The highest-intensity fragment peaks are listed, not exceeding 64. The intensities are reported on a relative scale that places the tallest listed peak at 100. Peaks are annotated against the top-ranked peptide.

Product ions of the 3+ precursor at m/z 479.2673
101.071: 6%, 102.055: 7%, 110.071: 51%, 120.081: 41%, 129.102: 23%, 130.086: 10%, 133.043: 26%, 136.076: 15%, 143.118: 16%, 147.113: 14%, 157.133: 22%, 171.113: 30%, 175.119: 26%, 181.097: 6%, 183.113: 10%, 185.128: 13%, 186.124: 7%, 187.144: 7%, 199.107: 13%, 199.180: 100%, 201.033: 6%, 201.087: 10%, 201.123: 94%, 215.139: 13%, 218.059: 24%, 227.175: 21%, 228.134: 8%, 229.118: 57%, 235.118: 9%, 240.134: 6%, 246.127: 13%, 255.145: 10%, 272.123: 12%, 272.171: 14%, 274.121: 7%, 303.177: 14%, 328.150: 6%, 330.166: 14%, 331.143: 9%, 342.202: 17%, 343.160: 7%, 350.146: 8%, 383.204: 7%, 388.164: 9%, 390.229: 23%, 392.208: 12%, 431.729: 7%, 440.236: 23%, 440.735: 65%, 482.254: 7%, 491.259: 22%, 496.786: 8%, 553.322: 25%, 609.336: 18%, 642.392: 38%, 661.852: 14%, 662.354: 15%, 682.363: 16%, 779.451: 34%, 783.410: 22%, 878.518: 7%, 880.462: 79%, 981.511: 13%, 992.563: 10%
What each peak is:
mz,ion
175.119,y1
303.177,y2
440.236,y3
553.322,y4
682.363,y5
783.410,y6
392.208,y6^2+
880.462,y7
440.735,y7^2+
981.511,y8
491.259,y8^2+
661.852,y11^2+
227.175,b2
342.202,b3
383.204,y6-H2O^2+
431.729,y7-H2O^2+
482.254,y8-H2O^2+
199.180,a2
171.113,int(TP-CO)
181.097,int(TP-H2O)
187.144,int(IT-CO)
199.107,int(TP)
201.123,int(LD-CO)
215.139,int(IT)
229.118,int(LD)
328.150,int(PTE)
330.166,int(DIT)
101.071,imm. Q
102.055,imm. E
110.071,imm. H
662.354,y11^2+ 13C
Leading candidate: ILDITPTELHQR
Conf.: high
Mods: none
Precursor error: -2.1 ppm
Intensity explained: 62%
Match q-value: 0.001
Source protein: Fructose-1,6-bisphosphatase class 1 (fbp, B6EPV3)
Position in protein: 302-313
Taxon: Aliivibrio salmonicida
Order not shown by the fragments: none

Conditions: Species: Aliivibrio salmonicida LFI1238. The study tests whether the fish pathogen Aliivibrio salmonicida LFI1238 can degrade and use chitin despite gene decay in its chitinolytic pathway. Proteomics was done on cultures grown on beta-chitin as the sole carbon source, split into supernatant, cell pellet and substrate-bound fractions, to detect the chitinase and lytic polysaccharide monooxygenases. The sample: strain: LFI1238; medium: minimal medium with 1% beta-chitin as sole carbon source; time: mid-exponential phase. The digesting enzyme was trypsin. MS/MS on Q Exactive, fragmentation by HCD.